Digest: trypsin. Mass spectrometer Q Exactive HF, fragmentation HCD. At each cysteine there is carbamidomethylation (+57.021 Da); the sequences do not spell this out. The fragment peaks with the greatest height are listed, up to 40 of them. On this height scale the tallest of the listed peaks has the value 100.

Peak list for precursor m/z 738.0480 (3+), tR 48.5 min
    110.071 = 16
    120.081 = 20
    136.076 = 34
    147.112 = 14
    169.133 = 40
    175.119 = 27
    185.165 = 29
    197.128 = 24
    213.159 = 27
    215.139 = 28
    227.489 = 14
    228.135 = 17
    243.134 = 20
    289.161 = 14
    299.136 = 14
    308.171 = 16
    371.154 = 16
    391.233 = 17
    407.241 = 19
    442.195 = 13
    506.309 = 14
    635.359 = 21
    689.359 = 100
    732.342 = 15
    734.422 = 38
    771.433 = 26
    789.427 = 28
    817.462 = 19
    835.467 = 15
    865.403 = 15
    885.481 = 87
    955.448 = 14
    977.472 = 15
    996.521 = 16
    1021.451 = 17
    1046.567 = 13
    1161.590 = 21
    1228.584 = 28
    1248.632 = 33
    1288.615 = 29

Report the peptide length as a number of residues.
20 residues in total.

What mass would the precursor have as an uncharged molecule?
Evaluating 3 × (m/z − 1.00728) gives 2211.122 Da.

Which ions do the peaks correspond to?
147.112: y1 +K, 391.233: y3 +PF, 689.359: y6 +PNS, 885.481: y8 +PV, 308.171: b3 +GLH, 407.241: b4 +V, 506.309: b5 +V, 635.359: b6 +E, 734.422: b7 +V, 835.467: b8 +T, 1228.584: b11 +YDD, 817.462: b8-18, 169.133: int VP-28, 197.128: int VP, 299.136: int PNS, 110.071: H immonium, 120.081: F immonium, 136.076: Y immonium

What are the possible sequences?
GLHVVEVTYDDVPVPNSPFK, probability 99%

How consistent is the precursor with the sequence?
Theoretical m/z = 738.0477, thus error = +0.4 ppm.

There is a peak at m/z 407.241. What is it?
The ion observed at m/z 407.241 is b4. It represents the first 4 residues (GLHV), charge 1+.

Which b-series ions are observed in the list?
b3, b4, b5, b6, b7, b8 and b11.